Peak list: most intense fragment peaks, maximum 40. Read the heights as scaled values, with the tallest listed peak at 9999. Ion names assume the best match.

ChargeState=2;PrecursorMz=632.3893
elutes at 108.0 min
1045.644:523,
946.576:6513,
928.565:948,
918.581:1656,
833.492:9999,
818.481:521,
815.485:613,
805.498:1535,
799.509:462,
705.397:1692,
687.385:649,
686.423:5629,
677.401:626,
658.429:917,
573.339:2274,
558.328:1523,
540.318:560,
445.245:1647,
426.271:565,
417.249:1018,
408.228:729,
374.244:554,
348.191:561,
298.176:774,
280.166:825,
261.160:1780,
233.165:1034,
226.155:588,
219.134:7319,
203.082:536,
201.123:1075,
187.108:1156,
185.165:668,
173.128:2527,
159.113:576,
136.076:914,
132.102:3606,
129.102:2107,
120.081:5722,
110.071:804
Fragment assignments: 132.102 y1, 219.134 y2, 226.155 b2, 426.271 b4, 573.339 b5, 686.423 b6, 833.492 b7, 417.249 b7++, 946.576 b8, 1045.644 b9, 201.123 y2-H2O, 815.485 b7-H2O, 928.565 b8-H2O, 558.328 b10-NH3++, 658.429 a6, 805.498 a7, 918.581 a8, 159.113 int VS-CO, 187.108 int VS, 233.165 int LF-CO, 261.160 int LF, 280.166 int PSL-H2O, 298.176 int PSL, 348.191 int SLF, 374.244 int LFL, 408.228 int FLF, 445.245 int PSLF, 705.397 int PSLFLF, 120.081 imm F
Best candidate: KPSLFLFLVSL
Probability: 0.99
Modifications: none
Chemical formula: C64H102N12O14
Monoisotopic mass: 1262.7638 Da
Matched intensity: 86%
From protein: Carboxypeptidase M (CPM, P14384)
Protein positions: 427-437
Taxon: Homo sapiens
Measured neutral mass: 1262.764 Da
Residues the ladder does not order: K1-P2, S3-L4

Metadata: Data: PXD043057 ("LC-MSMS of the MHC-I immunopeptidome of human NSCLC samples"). The specimen is from Homo sapiens. Proteogenomic study of the MHC class I immunopeptidome of primary non-small cell lung cancer tumors, using sample-specific RNA-seq databases to identify MHC I-associated peptides and classify them as mutated or unmutated tumor antigens. All runs are tumor samples from individual patients, some injected twice, with no treatment or control groups. The sample: material: lung tumor tissue; clinical group: non-small cell lung carcinoma; extract: MHC class I immunoprecipitation (W6/32), eluted peptides. Take into account that no protease digestion was applied to these peptides. Mass spectrometer: orbitrap.